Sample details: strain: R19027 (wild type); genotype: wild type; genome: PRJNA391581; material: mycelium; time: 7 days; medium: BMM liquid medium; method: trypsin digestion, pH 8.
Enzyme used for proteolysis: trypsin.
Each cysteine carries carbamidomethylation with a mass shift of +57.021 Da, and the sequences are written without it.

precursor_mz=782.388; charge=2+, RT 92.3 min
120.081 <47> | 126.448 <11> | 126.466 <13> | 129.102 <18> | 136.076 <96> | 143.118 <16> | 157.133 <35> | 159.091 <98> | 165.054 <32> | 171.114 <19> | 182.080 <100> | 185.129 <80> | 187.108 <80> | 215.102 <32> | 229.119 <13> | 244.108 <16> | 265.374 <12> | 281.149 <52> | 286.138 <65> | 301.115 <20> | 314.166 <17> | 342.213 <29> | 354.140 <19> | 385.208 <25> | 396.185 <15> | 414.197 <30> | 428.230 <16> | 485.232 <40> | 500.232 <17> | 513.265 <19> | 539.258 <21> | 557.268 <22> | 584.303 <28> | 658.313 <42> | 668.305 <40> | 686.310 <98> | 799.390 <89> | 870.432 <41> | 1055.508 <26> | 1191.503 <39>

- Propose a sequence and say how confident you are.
  ALEEGWIAGAGIDVY
Probability correct: 0.99

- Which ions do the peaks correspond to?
  136.08 (immonium Y) | 143.12 (GI-CO internal) | 157.13 (a2) | 159.09 (immonium W) | 171.11 (GI internal) | 182.08 (y1) | 185.13 (b2) | 187.11 (DV-CO internal) | 215.10 (DV internal) | 229.12 (ID internal) | 244.11 (GW internal) | 281.15 (y2) | 286.14 (GID internal) | 314.17 (b3) | 385.21 (GIDV internal) | 428.23 (GWIA internal) | 500.23 (b5) | 658.31 (a6) | 668.31 (b6-H2O) | 686.31 (b6) | 799.39 (b7) | 870.43 (b8) | 1055.51 (b11)

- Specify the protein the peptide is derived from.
  D-3-phosphoglycerate dehydrogenase (SMACR_03452, A0A8S8ZXM4), residues 301 to 315.